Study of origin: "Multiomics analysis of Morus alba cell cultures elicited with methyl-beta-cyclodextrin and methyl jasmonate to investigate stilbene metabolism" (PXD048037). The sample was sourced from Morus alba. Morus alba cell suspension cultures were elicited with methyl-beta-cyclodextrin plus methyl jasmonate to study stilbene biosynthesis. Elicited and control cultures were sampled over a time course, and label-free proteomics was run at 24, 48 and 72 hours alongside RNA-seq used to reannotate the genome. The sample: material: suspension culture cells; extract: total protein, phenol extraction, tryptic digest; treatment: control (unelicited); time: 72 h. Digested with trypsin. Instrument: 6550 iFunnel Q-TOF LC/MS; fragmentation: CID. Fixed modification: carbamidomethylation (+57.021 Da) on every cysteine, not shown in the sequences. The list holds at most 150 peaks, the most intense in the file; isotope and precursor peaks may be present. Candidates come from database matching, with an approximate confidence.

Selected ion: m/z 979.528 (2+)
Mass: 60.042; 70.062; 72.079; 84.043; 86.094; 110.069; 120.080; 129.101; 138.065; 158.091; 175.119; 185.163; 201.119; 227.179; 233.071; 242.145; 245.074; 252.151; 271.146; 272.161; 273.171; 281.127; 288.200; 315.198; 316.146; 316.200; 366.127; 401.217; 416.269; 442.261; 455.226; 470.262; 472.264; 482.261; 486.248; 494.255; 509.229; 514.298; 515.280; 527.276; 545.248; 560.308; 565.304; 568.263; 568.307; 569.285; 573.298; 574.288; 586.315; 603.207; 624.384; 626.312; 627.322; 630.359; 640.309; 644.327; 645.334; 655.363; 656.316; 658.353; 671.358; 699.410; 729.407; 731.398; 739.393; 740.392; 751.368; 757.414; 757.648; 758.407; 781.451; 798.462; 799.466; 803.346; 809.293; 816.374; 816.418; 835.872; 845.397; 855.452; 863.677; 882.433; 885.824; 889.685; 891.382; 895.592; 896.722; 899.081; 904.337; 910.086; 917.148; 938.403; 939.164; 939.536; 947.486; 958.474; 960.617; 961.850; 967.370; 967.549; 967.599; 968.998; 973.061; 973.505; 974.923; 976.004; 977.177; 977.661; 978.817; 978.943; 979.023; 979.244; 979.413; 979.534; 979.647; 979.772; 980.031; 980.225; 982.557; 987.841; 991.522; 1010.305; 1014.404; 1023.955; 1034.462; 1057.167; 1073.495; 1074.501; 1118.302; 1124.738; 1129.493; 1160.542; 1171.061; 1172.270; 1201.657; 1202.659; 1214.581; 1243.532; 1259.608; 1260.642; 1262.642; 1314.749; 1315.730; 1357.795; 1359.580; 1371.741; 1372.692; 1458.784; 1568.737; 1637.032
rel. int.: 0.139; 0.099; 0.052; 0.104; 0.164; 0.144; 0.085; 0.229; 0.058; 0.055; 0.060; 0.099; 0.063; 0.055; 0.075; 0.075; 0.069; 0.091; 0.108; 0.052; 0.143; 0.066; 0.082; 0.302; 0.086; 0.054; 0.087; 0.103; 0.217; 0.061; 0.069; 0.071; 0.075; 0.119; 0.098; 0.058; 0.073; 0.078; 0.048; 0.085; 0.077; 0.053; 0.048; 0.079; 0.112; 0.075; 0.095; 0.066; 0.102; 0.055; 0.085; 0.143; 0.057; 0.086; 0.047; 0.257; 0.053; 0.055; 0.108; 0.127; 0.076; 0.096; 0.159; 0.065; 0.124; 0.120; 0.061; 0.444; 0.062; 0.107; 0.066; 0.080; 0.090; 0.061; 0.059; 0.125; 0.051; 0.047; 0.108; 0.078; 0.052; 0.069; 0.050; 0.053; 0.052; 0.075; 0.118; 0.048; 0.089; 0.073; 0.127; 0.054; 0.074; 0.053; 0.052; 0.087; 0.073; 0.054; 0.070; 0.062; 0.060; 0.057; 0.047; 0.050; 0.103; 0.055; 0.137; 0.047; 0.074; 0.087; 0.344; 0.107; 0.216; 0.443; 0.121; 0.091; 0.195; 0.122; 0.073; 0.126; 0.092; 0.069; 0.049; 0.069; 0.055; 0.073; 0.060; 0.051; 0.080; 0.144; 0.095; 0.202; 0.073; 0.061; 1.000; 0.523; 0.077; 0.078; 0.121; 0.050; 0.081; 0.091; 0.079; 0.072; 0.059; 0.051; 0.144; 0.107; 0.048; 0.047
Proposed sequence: ALSEVSGIPLPYDSLGAIR
P(correct): 90%
Modifications: none | Explained intensity: 31% | Backbone bonds with an ion: 10 of 18 | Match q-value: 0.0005
Peaks accounted for: immonium V at 72.079, immonium L/I at 86.094, y1-NH3 at 158.091, y1 at 175.119, b3 at 272.161, y2 at 288.200, int YDS at 366.127, y4 at 416.269, b5-H2O at 482.261, b6-H2O at 569.285, b7-H2O at 626.312, b7 at 644.327, b7 isotope at 645.334, y7 at 731.398, b8-H2O at 739.393, b8-H2O isotope at 740.392, b8 at 757.414, b10 at 967.549, y9-H2O at 973.505, precursor++ at 979.534, precursor++ isotope at 980.031, y9 at 991.522, y11 at 1201.657, y11 isotope at 1202.659, y12 at 1314.749, y13 at 1371.741, y14 at 1458.784